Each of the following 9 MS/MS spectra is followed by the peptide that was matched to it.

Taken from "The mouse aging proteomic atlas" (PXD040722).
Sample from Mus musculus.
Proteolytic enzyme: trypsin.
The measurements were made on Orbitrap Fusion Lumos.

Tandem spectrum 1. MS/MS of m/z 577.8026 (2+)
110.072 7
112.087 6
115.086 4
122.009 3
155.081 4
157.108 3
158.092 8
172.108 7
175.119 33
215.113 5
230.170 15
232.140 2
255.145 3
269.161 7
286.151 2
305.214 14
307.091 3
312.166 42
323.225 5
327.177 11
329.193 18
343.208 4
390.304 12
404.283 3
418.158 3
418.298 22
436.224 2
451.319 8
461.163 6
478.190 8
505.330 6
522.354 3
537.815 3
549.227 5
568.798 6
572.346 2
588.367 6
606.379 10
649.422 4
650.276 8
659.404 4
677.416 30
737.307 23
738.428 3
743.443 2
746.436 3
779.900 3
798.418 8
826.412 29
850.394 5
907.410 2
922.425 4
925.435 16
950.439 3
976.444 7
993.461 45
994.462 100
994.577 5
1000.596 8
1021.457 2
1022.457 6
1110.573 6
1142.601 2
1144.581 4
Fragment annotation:
y1: 175.12
y2: 232.14
y3: 329.19
y4: 478.19
y5: 549.23
y6: 650.28
y7: 737.31
b1: 418.30
b2: 505.33
b3: 606.38
b4: 677.42
b5: 826.41
y1-H2O: 157.11
y1-NH3: 158.09
y2-NH3: 215.11
y3-NH3: 312.17
y4-NH3: 461.16
b3-H2O: 588.37
b4-H2O: 659.40
a1: 390.30
a4: 649.42
a5: 798.42
parent-H2O^2: 568.80
int. PG: 155.08
Imm-R-NH3: 112.09
whole tag: 305.21
Sequence: [+304.2071]-LSTAC[+45.9877]PGR
Estimated confidence: probable
Could also be: -
Precursor neutral mass: 1153.591 Da

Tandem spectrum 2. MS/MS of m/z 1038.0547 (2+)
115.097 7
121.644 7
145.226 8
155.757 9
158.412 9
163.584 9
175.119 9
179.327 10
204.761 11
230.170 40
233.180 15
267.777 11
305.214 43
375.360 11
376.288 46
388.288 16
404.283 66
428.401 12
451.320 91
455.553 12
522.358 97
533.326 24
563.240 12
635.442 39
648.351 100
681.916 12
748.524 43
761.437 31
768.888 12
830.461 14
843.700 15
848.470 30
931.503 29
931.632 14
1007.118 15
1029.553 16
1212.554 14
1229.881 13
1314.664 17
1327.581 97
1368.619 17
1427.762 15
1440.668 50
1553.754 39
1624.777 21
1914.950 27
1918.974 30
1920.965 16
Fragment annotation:
y1: 451.32
y2: 522.36
y3: 635.44
y4: 748.52
y9: 1314.66
y10: 1427.76
b1: 404.28
b2: 533.33
b3: 648.35
b4: 761.44
b5: 848.47
b8: 1212.55
b9: 1327.58
b10: 1440.67
b11: 1553.75
b12: 1624.78
b5-H2O: 830.46
b6-H2O: 931.50
a1: 376.29
whole tag: 305.21
Sequence: [+304.2071]-VEDLSTC[+45.9877]NDLIAK[+304.2071]
Estimated confidence: probable
Could also be: -
Precursor neutral mass: 2074.095 Da

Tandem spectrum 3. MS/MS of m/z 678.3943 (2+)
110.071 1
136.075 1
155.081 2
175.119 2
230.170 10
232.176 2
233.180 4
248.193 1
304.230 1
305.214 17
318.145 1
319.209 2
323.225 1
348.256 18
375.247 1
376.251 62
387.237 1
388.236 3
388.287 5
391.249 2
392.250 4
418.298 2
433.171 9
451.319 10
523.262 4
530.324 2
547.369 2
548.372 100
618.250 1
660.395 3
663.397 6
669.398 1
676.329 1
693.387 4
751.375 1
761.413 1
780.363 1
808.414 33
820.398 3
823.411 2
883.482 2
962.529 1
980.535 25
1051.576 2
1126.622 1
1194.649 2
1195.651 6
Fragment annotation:
y1: 451.32
y2: 548.37
y3: 663.40
y5: 883.48
y6: 980.54
b1: 376.25
b3: 530.32
b4: 693.39
b5: 808.41
y6-H2O: 962.53
a1: 348.26
int. PG: 155.08
int. PGY: 318.15
int. PGYD: 433.17
Imm-Y: 136.08
whole tag: 305.21
Sequence: (tmtpro)-APGYDPK(tmtpro)
Estimated confidence: secure
Could also be: -
Bonds covered: 6 of 6; Precursor neutral mass: 1354.774 Da

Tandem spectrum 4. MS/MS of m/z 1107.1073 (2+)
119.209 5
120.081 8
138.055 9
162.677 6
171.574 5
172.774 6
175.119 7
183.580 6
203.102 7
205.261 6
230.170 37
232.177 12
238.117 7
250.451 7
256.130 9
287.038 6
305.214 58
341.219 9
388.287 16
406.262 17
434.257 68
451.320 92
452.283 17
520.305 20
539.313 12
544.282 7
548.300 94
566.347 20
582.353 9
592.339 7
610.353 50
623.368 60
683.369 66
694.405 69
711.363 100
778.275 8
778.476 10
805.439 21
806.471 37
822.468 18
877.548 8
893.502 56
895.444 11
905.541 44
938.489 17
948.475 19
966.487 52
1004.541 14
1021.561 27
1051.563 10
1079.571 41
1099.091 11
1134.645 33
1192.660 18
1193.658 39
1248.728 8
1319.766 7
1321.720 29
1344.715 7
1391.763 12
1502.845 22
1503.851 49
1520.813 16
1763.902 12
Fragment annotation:
y1: 451.32
y2: 566.35
y3: 623.37
y4: 694.41
y5: 822.47
y6: 893.50
y7: 1021.56
y8: 1134.65
y12: 1502.85
b1: 434.26
b2: 548.30
b3: 711.36
b5: 895.44
b6: 966.49
b7: 1079.57
b8: 1192.66
y5-NH3: 805.44
y7-NH3: 1004.54
b6-H2O: 948.48
a1: 406.26
a2: 520.31
a3: 683.37
a6: 938.49
int. PSA-H2O: 238.12
int. PSA: 256.13
int. PSAILQ: 610.35
whole tag: 305.21
Sequence: (tmtpro)-ENYPSAILQAQAGDK(tmtpro)
Estimated confidence: secure
Could also be: -
Bonds covered: 13 of 14; Precursor neutral mass: 2212.200 Da

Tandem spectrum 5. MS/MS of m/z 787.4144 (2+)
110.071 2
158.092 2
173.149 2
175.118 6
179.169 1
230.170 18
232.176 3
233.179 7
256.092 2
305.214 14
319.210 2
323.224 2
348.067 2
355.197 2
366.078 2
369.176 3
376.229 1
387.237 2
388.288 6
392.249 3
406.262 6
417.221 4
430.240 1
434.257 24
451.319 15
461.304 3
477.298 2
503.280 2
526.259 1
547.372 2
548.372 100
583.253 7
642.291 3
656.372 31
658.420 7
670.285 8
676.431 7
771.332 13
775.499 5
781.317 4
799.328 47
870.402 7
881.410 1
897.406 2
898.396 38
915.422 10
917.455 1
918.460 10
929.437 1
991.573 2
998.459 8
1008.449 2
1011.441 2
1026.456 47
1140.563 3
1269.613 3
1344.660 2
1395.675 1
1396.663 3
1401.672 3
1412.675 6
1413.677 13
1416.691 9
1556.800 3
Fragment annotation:
y1: 451.32
y2: 548.37
y3: 676.43
y4: 775.50
y6: 991.57
y7: 1140.56
b1: 434.26
b2: 583.25
b3: 670.29
b4: 799.33
b5: 898.40
b6: 1026.46
y3-H2O: 658.42
b4-H2O: 781.32
b6-H2O: 1008.45
a1: 406.26
a3: 642.29
a4: 771.33
a5: 870.40
a6: 998.46
int. C[+45.9877]SE-H2O: 348.07
int. C[+45.9877]SE: 366.08
whole tag: 305.21
Sequence: [+304.2071]-EC[+45.9877]SEVQPK[+304.2071]
Estimated confidence: probable
Could also be: -
Precursor neutral mass: 1572.814 Da

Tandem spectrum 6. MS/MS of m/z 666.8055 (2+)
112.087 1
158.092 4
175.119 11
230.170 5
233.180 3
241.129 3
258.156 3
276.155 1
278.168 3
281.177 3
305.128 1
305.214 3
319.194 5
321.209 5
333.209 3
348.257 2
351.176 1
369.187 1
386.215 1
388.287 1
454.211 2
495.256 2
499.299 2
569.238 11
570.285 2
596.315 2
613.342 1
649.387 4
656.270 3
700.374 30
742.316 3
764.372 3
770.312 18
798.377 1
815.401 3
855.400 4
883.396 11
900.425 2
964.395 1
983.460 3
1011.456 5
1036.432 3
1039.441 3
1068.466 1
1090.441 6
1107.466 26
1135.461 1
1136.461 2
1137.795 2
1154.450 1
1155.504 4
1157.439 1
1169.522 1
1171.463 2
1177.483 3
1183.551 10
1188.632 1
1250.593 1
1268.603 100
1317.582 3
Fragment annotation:
y1: 175.12
y6: 764.37
b1: 454.21
b2: 569.24
b3: 656.27
b4: 770.31
b5: 883.40
b6: 1011.46
y1-NH3: 158.09
y2-CH4SO: 258.16
y2-NH3: 305.13
y3-CH4SO: 386.22
y4-CH4SO: 499.30
y5-CH4SO: 613.34
y6-CH4SO: 700.37
y7-CH4SO: 815.40
a4: 742.32
a5: 855.40
a6: 983.46
Imm-R-NH3: 112.09
whole tag: 305.21
Sequence: [+304.2071]-C[+45.9877]DSNLQM[+15.9949]R
Estimated confidence: probable
Could also be: -
Precursor neutral mass: 1331.596 Da

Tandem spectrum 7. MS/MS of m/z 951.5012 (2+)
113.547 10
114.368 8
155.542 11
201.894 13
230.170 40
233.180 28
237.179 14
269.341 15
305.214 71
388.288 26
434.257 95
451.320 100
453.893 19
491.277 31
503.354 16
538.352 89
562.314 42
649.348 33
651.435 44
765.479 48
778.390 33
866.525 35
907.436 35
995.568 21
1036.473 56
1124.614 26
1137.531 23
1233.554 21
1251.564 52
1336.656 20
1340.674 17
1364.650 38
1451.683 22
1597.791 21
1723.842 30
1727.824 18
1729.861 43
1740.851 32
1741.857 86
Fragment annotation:
y1: 451.32
y2: 538.35
y3: 651.44
y4: 765.48
y5: 866.53
y6: 995.57
y7: 1124.61
y9: 1340.67
b1: 434.26
b2: 491.28
b3: 562.31
b4: 649.35
b5: 778.39
b6: 907.44
b7: 1036.47
b8: 1137.53
b9: 1251.56
b10: 1364.65
b11: 1451.68
b9-H2O: 1233.55
a10: 1336.66
whole tag: 305.21
Sequence: (tmtpro)-EGASEEETNLSK(tmtpro)
Estimated confidence: secure
Could also be: -
Bonds covered: 11 of 11; Precursor neutral mass: 1900.988 Da

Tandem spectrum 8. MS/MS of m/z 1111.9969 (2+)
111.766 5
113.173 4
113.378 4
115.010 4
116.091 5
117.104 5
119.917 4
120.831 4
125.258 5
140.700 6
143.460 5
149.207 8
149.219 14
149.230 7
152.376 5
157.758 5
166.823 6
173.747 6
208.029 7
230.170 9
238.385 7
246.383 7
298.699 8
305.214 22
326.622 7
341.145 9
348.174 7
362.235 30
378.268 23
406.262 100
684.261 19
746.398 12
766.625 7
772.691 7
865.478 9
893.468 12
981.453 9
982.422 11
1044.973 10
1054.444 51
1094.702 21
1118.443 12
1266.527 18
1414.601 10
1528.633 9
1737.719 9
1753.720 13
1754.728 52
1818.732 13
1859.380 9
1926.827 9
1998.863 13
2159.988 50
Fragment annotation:
y9: 1118.44
b1: 406.26
b4: 746.40
b5: 893.47
y5-CH4SO: 684.26
y9-CH4SO: 1054.44
y11-CH4SO: 1266.53
y15-CH4SO: 1753.72
a1: 378.27
a5: 865.48
int. PEN: 341.15
whole tag: 305.21
Sequence: [+304.2071]-TPENFPDAGLEM[+15.9949]NYC[+45.9877]R
Estimated confidence: probable
Could also be: -
Precursor neutral mass: 2221.979 Da

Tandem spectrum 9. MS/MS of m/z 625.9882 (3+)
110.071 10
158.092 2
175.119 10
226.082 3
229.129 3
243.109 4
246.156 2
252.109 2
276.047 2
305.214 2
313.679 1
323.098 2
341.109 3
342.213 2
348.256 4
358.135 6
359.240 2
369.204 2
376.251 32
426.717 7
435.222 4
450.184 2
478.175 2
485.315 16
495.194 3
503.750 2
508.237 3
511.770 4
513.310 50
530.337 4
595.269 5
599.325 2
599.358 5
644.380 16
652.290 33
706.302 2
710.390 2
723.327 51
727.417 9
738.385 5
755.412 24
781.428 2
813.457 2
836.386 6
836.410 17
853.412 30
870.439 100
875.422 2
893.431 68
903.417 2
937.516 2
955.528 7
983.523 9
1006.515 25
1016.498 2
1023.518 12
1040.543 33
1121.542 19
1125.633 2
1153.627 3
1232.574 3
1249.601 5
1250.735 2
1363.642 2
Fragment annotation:
y1: 175.12
y2: 246.16
y3: 359.24
y4: 508.24
y5: 595.27
y6: 652.29
y7: 723.33
y8: 836.41
y9: 893.43
y10: 1006.52
y11: 1121.54
y12: 1249.60
y13: 1363.64
b1: 376.25
b2: 513.31
b4: 755.41
b5: 870.44
b6: 983.52
b7: 1040.54
b8: 1153.63
y1-NH3: 158.09
y2-NH3: 229.13
y3-NH3: 342.21
y7-NH3: 706.30
y9-H2O: 875.42
y12-NH3: 1232.57
b4-NH3: 738.39
b4-H2O^2: 369.20
b5-NH3: 853.41
b5-H2O^2: 426.72
b7-NH3: 1023.52
b7-H2O^2: 511.77
a1: 348.26
a2: 485.32
a3: 599.36
a4: 727.42
a6: 955.53
a8: 1125.63
int. NQ: 243.11
int. HN: 252.11
int. NQD: 358.14
int. HNQD: 495.19
Imm-H: 110.07
whole tag: 305.21
Sequence: [+304.2071]-AHNQDLGLAGSC[+45.9877]LAR
Estimated confidence: probable
Could also be: -
Precursor neutral mass: 1874.943 Da